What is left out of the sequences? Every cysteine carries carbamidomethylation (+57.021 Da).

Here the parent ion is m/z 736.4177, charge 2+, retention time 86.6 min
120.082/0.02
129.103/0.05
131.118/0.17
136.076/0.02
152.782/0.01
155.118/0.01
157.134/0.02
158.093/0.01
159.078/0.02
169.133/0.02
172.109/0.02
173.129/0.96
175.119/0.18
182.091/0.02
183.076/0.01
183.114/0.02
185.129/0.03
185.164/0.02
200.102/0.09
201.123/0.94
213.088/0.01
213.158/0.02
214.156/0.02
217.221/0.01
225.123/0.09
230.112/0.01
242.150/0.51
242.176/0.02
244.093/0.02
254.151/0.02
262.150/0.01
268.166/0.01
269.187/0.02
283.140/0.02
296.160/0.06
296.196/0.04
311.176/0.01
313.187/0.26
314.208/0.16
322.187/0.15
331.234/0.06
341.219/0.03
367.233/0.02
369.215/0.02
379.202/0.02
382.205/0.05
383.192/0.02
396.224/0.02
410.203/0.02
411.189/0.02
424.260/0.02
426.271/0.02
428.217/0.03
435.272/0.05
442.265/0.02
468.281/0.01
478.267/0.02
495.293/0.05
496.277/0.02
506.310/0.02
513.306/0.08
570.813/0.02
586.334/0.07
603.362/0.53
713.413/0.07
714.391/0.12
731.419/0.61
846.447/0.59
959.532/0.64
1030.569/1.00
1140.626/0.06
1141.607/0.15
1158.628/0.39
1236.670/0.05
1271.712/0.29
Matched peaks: y1 +R (175.119) | y2 +F (322.187) | y3 +L (435.272) | y4 +A (506.310) | y5 +P (603.362) | y6 +Q (731.419) | y7 +D (846.447) | y8 +L (959.532) | y9 +A (1030.569) | y10 +Q (1158.628) | y11 +L (1271.712) | b2 +TV (201.123) | b3 +L (314.208) | b4 +Q (442.265) | b5 +A (513.306) | y1-NH3 (158.093) | y5-NH3 (586.334) | y6-NH3 (714.391) | y10-H2O (1140.626) | y10-NH3 (1141.607) | y10-H2O++ (570.813) | b2-H2O (183.114) | b3-H2O (296.196) | b4-H2O (424.260) | b5-H2O (495.293) | b5-NH3 (496.277) | a2 (173.129) | internal-AL-CO (157.134) | internal-QA-CO (172.109) | internal-AL (185.129) | internal-VL-CO (185.164) | internal-QA (200.102) | internal-VL (213.158) | internal-LQ-CO (214.156) | internal-LQ (242.150) | internal-DQ (244.093) | internal-LQA (313.187) | internal-VLQ (341.219) | internal-LQAL (426.271) | internal-QALD (428.217) | immonium F (120.082)
Putative peptide: TVLQALDQPALFR - 0.99
Modified residues: none
Elemental formula: C67H110N18O19
Precursor error: +0.9 ppm
Intensity explained: 89%
Cleavages seen: 11 of 12

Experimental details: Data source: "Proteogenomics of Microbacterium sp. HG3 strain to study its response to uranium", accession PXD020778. The sample analysed here came from Microbacterium sp. The sample: strain: HG3. Proteins were subjected to digestion with trypsin. Spectrometer: Q Exactive HF.